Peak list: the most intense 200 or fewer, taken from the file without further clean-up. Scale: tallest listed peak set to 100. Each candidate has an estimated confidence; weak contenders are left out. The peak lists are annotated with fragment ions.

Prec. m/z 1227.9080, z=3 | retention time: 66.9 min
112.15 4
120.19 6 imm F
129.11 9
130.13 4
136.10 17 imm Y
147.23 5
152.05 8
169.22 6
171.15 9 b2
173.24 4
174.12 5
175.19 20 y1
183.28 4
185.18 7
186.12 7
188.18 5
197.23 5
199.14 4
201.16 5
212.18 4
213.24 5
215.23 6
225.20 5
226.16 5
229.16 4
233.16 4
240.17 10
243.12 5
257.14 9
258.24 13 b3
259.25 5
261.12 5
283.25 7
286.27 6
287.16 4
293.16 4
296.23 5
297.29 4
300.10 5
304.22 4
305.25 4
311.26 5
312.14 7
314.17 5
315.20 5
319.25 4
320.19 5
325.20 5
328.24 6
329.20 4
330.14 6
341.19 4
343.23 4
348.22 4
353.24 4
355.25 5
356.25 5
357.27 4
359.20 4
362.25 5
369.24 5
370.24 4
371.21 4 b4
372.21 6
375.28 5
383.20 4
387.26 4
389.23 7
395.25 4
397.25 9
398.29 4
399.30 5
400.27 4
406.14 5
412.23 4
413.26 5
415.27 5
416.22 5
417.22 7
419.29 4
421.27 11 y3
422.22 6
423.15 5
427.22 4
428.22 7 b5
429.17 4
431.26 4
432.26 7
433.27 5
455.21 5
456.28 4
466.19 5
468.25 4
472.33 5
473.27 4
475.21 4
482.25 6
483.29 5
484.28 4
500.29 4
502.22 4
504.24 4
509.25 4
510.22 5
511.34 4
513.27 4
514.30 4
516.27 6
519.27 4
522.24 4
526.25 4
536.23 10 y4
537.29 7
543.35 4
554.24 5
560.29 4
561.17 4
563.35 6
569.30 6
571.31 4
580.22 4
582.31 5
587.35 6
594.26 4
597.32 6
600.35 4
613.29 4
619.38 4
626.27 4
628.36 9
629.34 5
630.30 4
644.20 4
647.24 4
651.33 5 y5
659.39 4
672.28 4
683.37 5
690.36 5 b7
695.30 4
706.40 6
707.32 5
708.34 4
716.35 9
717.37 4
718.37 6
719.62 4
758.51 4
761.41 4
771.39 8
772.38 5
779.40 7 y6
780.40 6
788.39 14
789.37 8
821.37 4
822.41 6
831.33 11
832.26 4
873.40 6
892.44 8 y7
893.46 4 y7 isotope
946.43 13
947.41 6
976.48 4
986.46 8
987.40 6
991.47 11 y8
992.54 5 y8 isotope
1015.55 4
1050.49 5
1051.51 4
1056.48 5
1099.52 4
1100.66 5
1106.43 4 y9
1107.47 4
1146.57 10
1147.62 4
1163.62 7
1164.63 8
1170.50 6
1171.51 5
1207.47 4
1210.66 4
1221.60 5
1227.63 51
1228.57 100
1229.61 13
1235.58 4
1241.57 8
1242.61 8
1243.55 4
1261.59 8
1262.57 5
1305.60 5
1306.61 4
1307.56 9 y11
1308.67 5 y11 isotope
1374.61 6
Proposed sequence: IGSLGM[+15.9949]DVYENERDLFFEDKSNDVIQDDVFR
Assignment confidence: 0.99
Precursor mass error: +2.2 ppm
Intensity explained: 13%
Cleavages seen: 14 of 30
Taxon: Escherichia coli
Order not shown by the fragments: I1-G2, M6-D7, V8-K20, S21-N22, V29-F30

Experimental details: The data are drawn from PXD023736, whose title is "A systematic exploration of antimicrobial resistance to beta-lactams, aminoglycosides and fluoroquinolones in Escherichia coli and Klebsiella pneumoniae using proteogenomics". Taxon: Escherichia coli. Sample conditions: material: cell pellet; medium: Mueller-Hinton II broth; time: overnight culture. Proteins were proteolysed with trypsin. Instrument = Orbitrap Fusion Lumos; fragmentation = HCD. Low-resolution MS/MS; allow 0.5 m/z on fragment masses.